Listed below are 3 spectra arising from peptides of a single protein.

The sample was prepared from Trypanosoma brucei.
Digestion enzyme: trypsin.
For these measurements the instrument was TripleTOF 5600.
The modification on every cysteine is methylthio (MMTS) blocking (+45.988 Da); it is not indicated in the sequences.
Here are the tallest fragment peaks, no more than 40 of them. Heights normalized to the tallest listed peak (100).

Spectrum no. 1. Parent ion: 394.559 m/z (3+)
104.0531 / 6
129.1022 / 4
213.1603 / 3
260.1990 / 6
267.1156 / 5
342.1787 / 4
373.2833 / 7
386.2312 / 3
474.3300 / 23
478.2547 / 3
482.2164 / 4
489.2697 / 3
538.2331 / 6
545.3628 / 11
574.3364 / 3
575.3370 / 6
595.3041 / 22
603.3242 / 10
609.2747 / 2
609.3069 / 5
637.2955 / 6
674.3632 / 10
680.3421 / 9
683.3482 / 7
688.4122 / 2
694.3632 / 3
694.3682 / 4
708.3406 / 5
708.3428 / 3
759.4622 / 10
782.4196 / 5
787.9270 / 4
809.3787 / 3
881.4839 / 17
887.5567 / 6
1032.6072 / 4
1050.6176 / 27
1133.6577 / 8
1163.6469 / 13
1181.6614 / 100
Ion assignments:
260.1990: y2+
373.2833: y3+
474.3300: y4+
545.3628: y5+
759.4622: y7+
887.5567: y8+
1050.6176: y9+
538.2331: b4+
637.2955: b5+
708.3406: b6+
809.3787: b7+
129.1022: y1-H2O+
1032.6072: y9-H2O+
267.1156: a2+
609.3069: a5+
680.3421: a6+
1181.6614: p+
104.0531: imm M
Best hit: MYKDVATLLK (0.99)

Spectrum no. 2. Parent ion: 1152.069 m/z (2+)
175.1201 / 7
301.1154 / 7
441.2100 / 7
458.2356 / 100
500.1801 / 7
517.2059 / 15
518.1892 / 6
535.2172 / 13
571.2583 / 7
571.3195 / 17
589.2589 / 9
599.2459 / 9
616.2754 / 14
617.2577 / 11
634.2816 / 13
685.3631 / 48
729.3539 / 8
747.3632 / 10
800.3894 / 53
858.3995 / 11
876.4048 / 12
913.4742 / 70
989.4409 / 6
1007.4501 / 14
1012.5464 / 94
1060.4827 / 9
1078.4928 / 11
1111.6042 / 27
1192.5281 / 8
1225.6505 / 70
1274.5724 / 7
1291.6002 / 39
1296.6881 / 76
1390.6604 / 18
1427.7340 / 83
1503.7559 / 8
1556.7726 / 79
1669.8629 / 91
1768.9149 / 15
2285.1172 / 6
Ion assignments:
175.1201: y1+
458.2356: y4+
571.3195: y5+
685.3631: y6+
800.3894: y7+
913.4742: y8+
1012.5464: y9+
1111.6042: y10+
1225.6505: y11+
1296.6881: y12+
1427.7340: y13+
1556.7726: y14+
1669.8629: y15+
1768.9149: y16+
535.2172: b5+
634.2816: b6+
747.3632: b7+
876.4048: b8+
1007.4501: b9+
1078.4928: b10+
1192.5281: b11+
1291.6002: b12+
1390.6604: b13+
1503.7559: b14+
441.2100: y4-NH3+
517.2059: b5-H2O+
518.1892: b5-NH3+
616.2754: b6-H2O+
617.2577: b6-NH3+
729.3539: b7-H2O+
858.3995: b8-H2O+
989.4409: b9-H2O+
1060.4827: b10-H2O+
1274.5724: b12-NH3+
301.1154: int AND
Best hit: SFANDVLEMANVVLDNLPADR (0.99)

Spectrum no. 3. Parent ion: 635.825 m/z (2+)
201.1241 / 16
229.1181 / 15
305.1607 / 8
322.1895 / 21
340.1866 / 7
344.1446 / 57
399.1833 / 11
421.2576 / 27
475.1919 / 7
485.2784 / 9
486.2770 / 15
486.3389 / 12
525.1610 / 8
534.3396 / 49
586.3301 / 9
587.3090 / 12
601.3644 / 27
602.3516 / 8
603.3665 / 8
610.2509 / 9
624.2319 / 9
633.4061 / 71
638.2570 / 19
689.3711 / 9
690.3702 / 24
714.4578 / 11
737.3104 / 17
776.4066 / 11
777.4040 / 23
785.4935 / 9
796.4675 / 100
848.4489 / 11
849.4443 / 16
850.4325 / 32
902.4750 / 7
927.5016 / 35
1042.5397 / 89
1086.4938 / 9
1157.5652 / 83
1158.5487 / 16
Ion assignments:
322.1895: y2+
421.2576: y3+
534.3396: y4+
633.4061: y5+
796.4675: y6+
927.5016: y7+
1042.5397: y8+
1157.5652: y9+
229.1181: b2+
344.1446: b3+
475.1919: b4+
638.2570: b5+
737.3104: b6+
305.1607: y2-NH3+
201.1241: a2+
610.2509: a5+
525.1610: int DDMY
Best hit: IDDMYVLVFR (0.99)

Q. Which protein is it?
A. Dynein light chain (Tb10.70.0090, Q38AT9).

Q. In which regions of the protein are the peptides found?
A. SFANDVLEMANVVLDNLPADR (36-56), MYKDVATLLK (57-66), IDDMYVLVFR (101-110).

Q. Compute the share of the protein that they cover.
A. 41 of 125 residues; coverage 33%.